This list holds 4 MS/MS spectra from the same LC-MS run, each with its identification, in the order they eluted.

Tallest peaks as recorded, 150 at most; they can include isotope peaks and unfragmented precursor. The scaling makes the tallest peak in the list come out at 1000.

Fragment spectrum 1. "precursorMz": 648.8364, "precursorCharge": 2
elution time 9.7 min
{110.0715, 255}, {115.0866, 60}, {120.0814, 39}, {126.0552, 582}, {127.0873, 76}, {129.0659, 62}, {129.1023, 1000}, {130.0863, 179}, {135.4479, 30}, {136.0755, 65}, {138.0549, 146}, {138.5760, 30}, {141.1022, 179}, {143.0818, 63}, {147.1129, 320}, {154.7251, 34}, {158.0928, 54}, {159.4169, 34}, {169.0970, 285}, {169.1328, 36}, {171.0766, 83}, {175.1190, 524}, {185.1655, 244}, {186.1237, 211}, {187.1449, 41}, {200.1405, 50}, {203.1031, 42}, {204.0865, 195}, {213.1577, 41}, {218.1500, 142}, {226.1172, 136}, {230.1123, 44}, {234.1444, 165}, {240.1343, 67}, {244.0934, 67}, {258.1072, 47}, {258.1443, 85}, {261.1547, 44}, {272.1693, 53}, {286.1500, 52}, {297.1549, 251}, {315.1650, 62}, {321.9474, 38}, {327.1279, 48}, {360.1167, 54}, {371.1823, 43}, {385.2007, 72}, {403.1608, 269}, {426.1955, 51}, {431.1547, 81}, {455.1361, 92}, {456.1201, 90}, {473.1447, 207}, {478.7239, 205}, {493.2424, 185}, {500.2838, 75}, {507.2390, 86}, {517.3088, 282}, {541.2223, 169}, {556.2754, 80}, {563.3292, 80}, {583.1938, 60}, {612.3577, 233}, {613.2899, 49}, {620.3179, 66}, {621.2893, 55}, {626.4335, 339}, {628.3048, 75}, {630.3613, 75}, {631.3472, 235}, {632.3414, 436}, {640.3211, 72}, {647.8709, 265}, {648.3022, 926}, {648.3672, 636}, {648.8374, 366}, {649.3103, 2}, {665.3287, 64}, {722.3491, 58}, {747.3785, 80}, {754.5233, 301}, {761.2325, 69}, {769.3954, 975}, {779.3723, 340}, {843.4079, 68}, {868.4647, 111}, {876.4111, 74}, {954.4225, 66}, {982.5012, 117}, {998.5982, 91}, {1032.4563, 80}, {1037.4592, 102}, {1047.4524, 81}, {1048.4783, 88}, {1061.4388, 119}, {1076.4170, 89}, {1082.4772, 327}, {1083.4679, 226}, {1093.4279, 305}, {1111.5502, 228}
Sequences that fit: {"GKENVHDTIQR": 0.99}
PTMs: none
Source protein: Cytochrome P450 9e2 (408452, A0A7M7R6F2)
Fragment assignments:
175.1190	y1 +R
517.3088	y4 +TIQ
632.3414	y5 +D
769.3954	y6 +H
385.2007	y6^2
868.4647	y7 +V
982.5012	y8 +N
1111.5502	y9 +E
556.2754	y9^2
620.3179	y10^2 +K
186.1237	b2 +GK
315.1650	b3 +E
665.3287	b6 +NVH
158.0928	y1-17
286.1500	y2-17
500.2838	y4-17
169.0970	b2-17
297.1549	b3-18
640.3211	p-17^2
648.8374	p^2
110.0715	H immonium

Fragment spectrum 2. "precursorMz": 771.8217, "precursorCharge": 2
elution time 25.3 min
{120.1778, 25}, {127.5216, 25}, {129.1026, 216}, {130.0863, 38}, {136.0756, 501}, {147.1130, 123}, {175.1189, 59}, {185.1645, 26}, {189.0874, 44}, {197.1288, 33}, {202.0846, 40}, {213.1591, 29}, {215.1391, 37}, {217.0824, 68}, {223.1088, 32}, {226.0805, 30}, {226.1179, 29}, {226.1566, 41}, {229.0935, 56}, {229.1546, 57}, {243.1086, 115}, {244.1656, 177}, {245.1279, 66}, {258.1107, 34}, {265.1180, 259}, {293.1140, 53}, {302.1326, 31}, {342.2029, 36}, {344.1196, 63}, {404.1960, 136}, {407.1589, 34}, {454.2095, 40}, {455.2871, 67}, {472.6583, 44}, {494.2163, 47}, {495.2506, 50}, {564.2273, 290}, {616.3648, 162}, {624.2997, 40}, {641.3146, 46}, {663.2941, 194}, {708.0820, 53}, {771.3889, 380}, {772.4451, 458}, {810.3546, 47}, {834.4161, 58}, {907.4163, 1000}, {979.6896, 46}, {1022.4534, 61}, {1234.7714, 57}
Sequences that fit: {"YENNDPFVC(cam)C(cam)PK": 0.99}
PTMs: carbamidomethylation on C9 and carbamidomethylation on C10
Source protein: CLIP domain-containing serine protease (550671, A0A7M7GM85)
Fragment assignments:
147.1130	y1 +K
244.1656	y2 +P
404.1960	y3 +C(cam)
564.2273	y4 +C(cam)
663.2941	y5 +V
810.3546	y6 +F
907.4163	y7 +P
454.2095	y7^2
1022.4534	y8 +D
293.1140	b2 +YE
407.1589	b3 +N
129.1026	y1-18
130.0863	y1-17
226.1566	y2-18
265.1180	a2
229.0935	NN internal
245.1279	PF internal
344.1196	NND internal
136.0756	Y immonium

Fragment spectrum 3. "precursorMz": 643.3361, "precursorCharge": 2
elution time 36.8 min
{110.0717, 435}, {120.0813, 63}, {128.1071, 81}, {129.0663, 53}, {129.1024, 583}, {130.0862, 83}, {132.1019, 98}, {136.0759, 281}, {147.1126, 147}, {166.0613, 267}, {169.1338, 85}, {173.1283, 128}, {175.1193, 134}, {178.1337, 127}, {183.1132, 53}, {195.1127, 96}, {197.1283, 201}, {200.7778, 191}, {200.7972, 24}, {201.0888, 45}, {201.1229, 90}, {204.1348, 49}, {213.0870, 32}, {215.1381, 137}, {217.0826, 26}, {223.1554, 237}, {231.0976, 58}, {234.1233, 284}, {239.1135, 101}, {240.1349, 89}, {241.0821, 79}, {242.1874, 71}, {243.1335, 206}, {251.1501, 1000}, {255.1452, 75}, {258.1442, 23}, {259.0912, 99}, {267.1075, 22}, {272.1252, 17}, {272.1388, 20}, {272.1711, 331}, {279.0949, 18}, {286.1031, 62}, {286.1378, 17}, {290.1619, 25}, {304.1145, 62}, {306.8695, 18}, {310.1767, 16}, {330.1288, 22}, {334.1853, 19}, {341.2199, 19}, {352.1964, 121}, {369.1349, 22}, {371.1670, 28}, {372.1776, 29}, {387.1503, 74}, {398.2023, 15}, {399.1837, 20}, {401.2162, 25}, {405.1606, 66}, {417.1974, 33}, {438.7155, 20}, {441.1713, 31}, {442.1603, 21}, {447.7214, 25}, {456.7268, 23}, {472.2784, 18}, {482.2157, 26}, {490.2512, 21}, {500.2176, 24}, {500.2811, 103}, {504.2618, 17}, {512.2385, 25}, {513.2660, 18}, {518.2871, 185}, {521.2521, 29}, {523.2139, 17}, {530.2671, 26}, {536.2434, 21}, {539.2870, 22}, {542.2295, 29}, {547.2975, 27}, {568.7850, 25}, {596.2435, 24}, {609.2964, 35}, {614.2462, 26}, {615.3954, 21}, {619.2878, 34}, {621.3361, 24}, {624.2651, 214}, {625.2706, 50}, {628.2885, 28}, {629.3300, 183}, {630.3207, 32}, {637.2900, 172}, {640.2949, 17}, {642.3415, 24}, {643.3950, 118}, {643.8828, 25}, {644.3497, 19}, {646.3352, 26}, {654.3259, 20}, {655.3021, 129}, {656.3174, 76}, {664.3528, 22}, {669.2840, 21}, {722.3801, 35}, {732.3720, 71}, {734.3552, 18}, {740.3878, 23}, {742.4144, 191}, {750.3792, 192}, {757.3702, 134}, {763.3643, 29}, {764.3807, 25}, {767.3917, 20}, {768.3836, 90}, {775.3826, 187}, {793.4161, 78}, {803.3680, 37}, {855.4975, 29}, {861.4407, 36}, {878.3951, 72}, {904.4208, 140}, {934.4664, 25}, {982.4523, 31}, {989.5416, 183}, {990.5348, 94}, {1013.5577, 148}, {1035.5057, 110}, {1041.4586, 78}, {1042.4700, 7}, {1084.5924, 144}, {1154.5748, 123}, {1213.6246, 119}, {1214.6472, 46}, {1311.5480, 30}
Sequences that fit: {"LHTSDTLKEEL": 0.99}
PTMs: none
Source protein: Carboxylic ester hydrolase (Jhe, Q76LA5)
Fragment assignments:
132.1019	y1 +L
518.2871	y4 +KEE
934.4664	y8
1035.5057	y9 +T
251.1501	b2 +LH
352.1964	b3 +T
655.3021	b6 +SDT
768.3836	b7 +L
513.2660	b9^2 +KE
1154.5748	b10 +E
243.1335	y2-18
372.1776	y3-18
334.1853	b3-18
536.2434	b5-18
637.2900	b6-18
750.3792	b7-18
504.2618	b9-18^2
568.7850	b10-18^2
223.1554	a2
740.3878	a7
286.1031	TSD-18 internal
304.1145	TSD internal
405.1606	TSDT internal
417.1974	SDTL internal
441.1713	HTSD internal
472.2784	TLKE internal
110.0717	H immonium
Probable second peptide in the scan: VTGSSGSHEASAIIEVEPR [z=3] - y1 175.1193, b2 201.1229, b3 258.1442, y2 272.1711, y4 500.2811, y9 1013.5577, y10 1084.5924

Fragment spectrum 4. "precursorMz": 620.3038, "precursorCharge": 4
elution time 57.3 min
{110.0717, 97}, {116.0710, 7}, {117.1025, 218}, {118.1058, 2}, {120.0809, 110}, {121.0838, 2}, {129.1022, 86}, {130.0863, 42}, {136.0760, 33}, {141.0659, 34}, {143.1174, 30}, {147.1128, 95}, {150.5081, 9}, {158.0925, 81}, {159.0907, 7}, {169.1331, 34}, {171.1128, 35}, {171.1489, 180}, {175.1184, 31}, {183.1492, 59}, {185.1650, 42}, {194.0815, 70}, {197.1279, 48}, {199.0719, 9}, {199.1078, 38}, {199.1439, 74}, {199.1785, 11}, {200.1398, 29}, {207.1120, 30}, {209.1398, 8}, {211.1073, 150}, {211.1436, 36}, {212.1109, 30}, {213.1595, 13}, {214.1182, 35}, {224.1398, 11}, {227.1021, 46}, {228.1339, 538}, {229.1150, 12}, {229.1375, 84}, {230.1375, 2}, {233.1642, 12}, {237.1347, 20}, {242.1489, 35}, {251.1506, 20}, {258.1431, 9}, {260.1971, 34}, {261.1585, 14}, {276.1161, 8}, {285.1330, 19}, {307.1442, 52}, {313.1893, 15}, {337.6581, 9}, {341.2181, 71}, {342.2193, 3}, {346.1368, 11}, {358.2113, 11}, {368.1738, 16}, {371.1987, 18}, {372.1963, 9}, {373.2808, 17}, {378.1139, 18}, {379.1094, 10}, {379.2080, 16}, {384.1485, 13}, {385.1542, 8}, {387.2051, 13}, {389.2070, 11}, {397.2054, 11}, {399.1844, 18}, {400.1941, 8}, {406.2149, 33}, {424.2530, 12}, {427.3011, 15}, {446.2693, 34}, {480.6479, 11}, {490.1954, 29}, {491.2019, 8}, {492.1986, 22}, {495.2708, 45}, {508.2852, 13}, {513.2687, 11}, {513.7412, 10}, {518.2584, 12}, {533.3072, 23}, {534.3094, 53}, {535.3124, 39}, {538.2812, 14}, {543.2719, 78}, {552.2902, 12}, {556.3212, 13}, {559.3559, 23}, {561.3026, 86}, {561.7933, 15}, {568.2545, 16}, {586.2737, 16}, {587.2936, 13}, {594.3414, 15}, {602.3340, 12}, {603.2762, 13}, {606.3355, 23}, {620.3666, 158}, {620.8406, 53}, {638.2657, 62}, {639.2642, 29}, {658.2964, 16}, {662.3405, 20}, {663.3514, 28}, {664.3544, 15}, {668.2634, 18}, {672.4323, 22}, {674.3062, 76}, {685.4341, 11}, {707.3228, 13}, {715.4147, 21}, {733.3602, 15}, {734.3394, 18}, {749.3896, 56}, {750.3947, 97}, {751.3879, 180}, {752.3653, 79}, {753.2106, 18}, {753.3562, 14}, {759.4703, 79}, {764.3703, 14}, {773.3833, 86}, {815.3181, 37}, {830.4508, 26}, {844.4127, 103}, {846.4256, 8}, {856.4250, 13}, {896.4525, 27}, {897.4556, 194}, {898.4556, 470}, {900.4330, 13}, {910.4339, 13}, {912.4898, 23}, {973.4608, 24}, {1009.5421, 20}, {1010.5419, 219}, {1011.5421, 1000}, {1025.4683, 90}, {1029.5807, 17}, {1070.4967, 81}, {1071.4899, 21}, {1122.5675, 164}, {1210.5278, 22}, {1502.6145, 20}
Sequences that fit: {"VVNAPIFHVNSDDPEAVMHVC(cam)K": 0.99}
PTMs: carbamidomethylation on C21
Source protein: 2-oxoglutarate dehydrogenase, mitochondrial (LOC408286, A0A7M7MPY4)
Fragment assignments:
147.1128	y1 +K
307.1442	y2 +C(cam)
406.2149	y3 +V
543.2719	y4 +H
674.3062	y5 +M
337.6581	y5^2
773.3833	y6 +V
844.4127	y7 +A
973.4608	y8 +E
1070.4967	y9 +P
199.1439	b2 +VV
313.1893	b3 +N
129.1022	y1-18
130.0863	y1-17
171.1489	a2
110.0717	H immonium
120.0809	F immonium
121.0838	F immonium 13C
Probable second peptide in the scan: VQLFSEC(cam)LIK [z=2] - b2 228.1339, y2 260.1971, b3 341.2181, y3 373.2808, y6 749.3896, y7 896.4525, y8 1009.5421

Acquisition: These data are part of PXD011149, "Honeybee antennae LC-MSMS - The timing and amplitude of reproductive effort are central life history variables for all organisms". The sample under study is from Apis mellifera. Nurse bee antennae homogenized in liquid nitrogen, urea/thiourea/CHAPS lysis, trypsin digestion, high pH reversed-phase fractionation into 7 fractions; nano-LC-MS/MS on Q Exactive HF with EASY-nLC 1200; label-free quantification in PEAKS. Proteins were subjected to digestion with trypsin.